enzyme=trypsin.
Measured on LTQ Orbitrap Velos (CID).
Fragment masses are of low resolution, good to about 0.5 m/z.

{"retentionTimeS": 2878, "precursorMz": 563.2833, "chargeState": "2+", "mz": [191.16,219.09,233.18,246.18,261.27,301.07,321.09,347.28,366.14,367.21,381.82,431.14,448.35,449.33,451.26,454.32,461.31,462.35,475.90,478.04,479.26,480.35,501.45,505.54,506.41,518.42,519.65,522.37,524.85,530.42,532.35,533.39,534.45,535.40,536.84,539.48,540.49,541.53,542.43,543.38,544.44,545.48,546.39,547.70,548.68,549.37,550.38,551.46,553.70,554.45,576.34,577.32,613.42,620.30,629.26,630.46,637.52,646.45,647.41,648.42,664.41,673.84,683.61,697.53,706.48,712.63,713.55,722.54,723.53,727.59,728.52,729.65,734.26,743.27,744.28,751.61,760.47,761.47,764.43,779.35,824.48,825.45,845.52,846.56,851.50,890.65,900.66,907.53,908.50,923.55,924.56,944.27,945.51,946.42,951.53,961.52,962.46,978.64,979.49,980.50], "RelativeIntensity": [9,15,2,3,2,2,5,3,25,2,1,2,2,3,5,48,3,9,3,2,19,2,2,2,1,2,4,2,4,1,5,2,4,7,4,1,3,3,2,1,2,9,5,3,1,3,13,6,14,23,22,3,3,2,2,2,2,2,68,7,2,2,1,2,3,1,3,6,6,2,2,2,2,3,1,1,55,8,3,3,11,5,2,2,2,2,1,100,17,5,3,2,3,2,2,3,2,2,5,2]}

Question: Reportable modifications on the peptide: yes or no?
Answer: No, nothing to report.

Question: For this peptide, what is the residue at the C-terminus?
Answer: It is lysine (K).

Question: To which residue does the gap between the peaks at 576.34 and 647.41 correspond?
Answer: The residue matching the gap of 71.07 is alanine (A), residue mass 71.04.

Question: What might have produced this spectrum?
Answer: SMFLANDSIK (prob. 99%)

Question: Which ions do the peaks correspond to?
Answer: 191.16 [a2], 219.09 [b2], 347.28 [y3], 366.14 [b3], 367.21 [b3 iso1], 451.26 [a4], 454.32 [y8²⁺], 461.31 [b4-H2O], 462.35 [y4], 479.26 [b4], 480.35 [b4 iso1], 532.35 [b5-H2O], 533.39 [b5-H2O iso1], 550.38 [b5], 551.46 [b5 iso1], 554.45 [prec-H2O²⁺], 576.34 [y5], 577.32 [y5 iso1], 647.41 [y6], 648.42 [y6 iso1], 760.47 [y7], 779.35 [b7], 907.53 [y8], 908.50 [y8 iso1], 961.52 [b9-H2O], 979.49 [b9], 980.50 [b9 iso1]

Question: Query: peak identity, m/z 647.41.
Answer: m/z 647.41, ion y6, the last 6 residues (ANDSIK), charge 1+.